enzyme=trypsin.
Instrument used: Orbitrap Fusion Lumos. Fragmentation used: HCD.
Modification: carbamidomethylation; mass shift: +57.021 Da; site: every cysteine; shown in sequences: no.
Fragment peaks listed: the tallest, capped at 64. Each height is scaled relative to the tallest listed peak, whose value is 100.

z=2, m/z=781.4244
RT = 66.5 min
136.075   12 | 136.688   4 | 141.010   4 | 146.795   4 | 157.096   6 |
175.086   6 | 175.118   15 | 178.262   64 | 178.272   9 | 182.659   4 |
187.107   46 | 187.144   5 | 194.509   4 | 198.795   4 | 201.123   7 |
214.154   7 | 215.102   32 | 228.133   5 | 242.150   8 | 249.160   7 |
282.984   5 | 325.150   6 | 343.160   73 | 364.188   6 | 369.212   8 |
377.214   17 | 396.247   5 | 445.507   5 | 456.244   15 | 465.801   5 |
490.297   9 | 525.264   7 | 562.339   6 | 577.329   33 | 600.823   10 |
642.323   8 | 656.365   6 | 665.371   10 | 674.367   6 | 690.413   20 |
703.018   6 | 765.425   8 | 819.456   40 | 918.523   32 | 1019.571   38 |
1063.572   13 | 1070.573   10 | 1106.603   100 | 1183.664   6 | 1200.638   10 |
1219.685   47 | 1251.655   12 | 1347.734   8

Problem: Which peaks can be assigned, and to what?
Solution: y10 at 1106.603 | b3 at 343.160 | y11 at 1219.685 | a2 at 187.107 | y7 at 819.456 | y9 at 1019.571 | y5 at 577.329 | y8 at 918.523 | b2 at 215.102 | y6 at 690.413 | y3 at 377.214 | y1 at 175.118 | b4 at 456.244 | y12-H2O++ at 665.371 | y4 at 490.297 | int(QL) at 242.150 | y12 at 1347.734 | int(LS) at 201.123 | int(QL-CO) at 214.154 | b5-H2O at 525.264 | b3-H2O at 325.150 | int(VQ) at 228.133

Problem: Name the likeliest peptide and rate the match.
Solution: DVQLSTVELSITTR
Confidence: almost certain, 99%

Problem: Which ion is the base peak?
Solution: The peak at m/z 1106.603 belongs to y10, i.e. the last 10 residues (STVELSITTR), charge 1+.

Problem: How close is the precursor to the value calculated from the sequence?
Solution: The calculated m/z equals 781.4252; accordingly, the error equals -1.1 ppm.